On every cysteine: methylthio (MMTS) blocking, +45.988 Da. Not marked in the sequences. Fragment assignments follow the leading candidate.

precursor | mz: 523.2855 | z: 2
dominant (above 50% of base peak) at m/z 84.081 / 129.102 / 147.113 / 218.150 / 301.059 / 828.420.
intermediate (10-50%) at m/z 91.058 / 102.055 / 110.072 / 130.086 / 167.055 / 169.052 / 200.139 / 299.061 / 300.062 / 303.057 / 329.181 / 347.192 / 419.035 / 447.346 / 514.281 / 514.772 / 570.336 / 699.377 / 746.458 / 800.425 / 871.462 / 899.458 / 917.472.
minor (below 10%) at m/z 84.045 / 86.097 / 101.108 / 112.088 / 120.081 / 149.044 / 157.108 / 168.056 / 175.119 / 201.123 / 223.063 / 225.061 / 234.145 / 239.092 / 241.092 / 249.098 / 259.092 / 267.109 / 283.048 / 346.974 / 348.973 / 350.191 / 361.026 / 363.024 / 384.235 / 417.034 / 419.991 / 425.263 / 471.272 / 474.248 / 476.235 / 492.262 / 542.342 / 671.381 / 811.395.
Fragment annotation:
147.113 y1 +K
218.150 y2 +A
347.192 y3 +E
476.235 y4 +E
384.235 b3 +RQV
471.272 b4 +S
570.336 b5 +V
699.377 b6 +E
350.191 b6++
828.420 b7 +E
899.458 b8 +A
129.102 y1-H2O
130.086 y1-NH3
200.139 y2-H2O
201.123 y2-NH3
329.181 y3-H2O
811.395 b7-NH3
542.342 a5
671.381 a6
800.425 a7
871.462 a8
514.281 prec-H2O++
514.772 prec-NH3++
259.092 internal-EE
84.045 imm(E-H2O)
84.081 imm(K-NH3)
101.108 imm(K)
102.055 imm(E)
112.088 imm(R-NH3)
Match: RQVSVEEAK
Certainty: very high, 99%
Chemical formula: C43H76N14O16; Intensity explained: 67%; Taxon: Homo sapiens; Precursor neutral mass: 1044.556 Da

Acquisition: The sample derives from Homo sapiens. Sample conditions: strain: HEK293T; material: cells (anti-FLAG immunoprecipitate); time: 48 h after transfection. The peptides come from proteins digested with trypsin. The spectra come from Q Exactive, and fragmentation was by HCD.